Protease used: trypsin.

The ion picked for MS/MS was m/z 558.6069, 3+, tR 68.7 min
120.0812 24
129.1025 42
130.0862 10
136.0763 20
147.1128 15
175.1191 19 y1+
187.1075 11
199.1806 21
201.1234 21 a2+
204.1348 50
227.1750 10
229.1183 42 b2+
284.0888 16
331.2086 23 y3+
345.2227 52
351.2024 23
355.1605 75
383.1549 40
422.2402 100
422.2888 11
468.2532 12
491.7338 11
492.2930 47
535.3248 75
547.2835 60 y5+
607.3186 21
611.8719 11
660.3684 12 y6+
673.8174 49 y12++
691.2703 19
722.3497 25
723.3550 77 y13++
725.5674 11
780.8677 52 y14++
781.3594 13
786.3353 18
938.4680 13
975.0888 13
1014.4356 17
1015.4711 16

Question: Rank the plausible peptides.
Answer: IDVGDRNDEISEVGR 0.99

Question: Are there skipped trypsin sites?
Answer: 1, namely after R6.

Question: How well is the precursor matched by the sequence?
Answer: Theoretical m/z 558.6078; mass error -1.7 ppm.

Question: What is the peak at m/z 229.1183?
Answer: m/z 229.1183 is identified as b2+, representing the first 2 residues (ID), charge 1+.

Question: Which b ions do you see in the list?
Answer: b2.